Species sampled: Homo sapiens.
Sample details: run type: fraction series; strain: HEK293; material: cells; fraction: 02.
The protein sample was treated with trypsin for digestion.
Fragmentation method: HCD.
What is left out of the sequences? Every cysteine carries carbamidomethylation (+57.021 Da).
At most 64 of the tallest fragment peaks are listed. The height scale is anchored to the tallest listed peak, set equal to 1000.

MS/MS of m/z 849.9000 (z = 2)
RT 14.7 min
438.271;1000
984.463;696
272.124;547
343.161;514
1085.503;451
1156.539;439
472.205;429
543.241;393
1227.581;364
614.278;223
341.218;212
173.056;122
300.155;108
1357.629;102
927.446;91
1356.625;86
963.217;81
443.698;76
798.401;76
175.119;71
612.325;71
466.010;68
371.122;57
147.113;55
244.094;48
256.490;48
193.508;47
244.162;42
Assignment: [Carbamyl]-EVAEAATGEDASSPPPK
Match confidence: 99%
PTMs: carbamylation on the N-terminus; Chemical formula: C70H111N19O30; Theoretical neutral mass: 1697.7744 Da; Error: +6.5 ppm; Share of listed intensity explained: 91%
Labelled peaks:
y4: 438.271
y10: 984.463
b2: 272.124
b3: 343.161
y11: 1085.503
y12: 1156.539
b4: 472.205
b5: 543.241
y13: 1227.581
b6: 614.278
y3: 341.218
b1: 173.056
int VAE: 300.155
y14 isotope: 1357.629
y9: 927.446
y14: 1356.625
y8: 798.401
y1: 147.113
y2: 244.162